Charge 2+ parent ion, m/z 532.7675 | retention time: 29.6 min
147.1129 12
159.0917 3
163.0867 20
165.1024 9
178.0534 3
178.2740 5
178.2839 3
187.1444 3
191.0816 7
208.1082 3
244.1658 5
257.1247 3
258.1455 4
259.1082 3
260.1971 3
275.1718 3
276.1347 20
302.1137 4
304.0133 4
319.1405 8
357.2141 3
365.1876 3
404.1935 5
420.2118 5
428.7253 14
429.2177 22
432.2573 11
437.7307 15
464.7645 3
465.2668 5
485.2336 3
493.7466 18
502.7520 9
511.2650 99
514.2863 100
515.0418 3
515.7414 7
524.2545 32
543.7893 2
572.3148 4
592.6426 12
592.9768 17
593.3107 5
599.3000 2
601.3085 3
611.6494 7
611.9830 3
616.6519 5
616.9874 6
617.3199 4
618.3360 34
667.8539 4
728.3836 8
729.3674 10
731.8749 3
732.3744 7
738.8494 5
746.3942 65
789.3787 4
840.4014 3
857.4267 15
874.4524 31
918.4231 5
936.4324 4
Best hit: [Carbamyl]-FQQWREK
Conf.: 80%
Alternatives: none
Measured neutral mass: 1063.520 Da
Peak assignments:
147.1129 12 y1+
159.0917 3 W immonium
163.0867 20 a1+
165.1024 9 unassigned
178.0534 3 unassigned
178.2740 5 unassigned
178.2839 3 unassigned
187.1444 3 unassigned
191.0816 7 b1+
208.1082 3 unassigned
244.1658 5 unassigned
257.1247 3 int. QQ
258.1455 4 y2-H2O+
259.1082 3 unassigned
260.1971 3 unassigned
275.1718 3 unassigned
276.1347 20 unassigned
302.1137 4 b2-NH3+
304.0133 4 unassigned
319.1405 8 b2+
357.2141 3 unassigned
365.1876 3 y5-NH3++
404.1935 5 unassigned
420.2118 5 unassigned
428.7253 14 y6-H2O++
429.2177 22 y6-NH3++
432.2573 11 y3+
437.7307 15 y6++
464.7645 3 unassigned
465.2668 5 unassigned
485.2336 3 unassigned
493.7466 18 unassigned
502.7520 9 unassigned
511.2650 99 unassigned
514.2863 100 unassigned
515.0418 3 unassigned
515.7414 7 unassigned
524.2545 32 precursor-NH3++
543.7893 2 unassigned
572.3148 4 unassigned
592.6426 12 unassigned
592.9768 17 unassigned
593.3107 5 unassigned
599.3000 2 unassigned
601.3085 3 y4-NH3+
611.6494 7 unassigned
611.9830 3 unassigned
616.6519 5 unassigned
616.9874 6 unassigned
617.3199 4 unassigned
618.3360 34 y4+
667.8539 4 unassigned
728.3836 8 y5-H2O+
729.3674 10 y5-NH3+
731.8749 3 unassigned
732.3744 7 unassigned
738.8494 5 unassigned
746.3942 65 y5+
789.3787 4 b5+
840.4014 3 unassigned
857.4267 15 y6-NH3+
874.4524 31 y6+
918.4231 5 b6+
936.4324 4 unassigned

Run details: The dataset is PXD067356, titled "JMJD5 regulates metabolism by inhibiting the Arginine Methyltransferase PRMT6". Species in the dataset: Homo sapiens and Mus musculus. Recorded for this sample: genotype: JMJD5 catalytically dead mutant. Digestion enzyme: trypsin. Peptides were fragmented with HCD and the spectra were recorded on Orbitrap Fusion Lumos.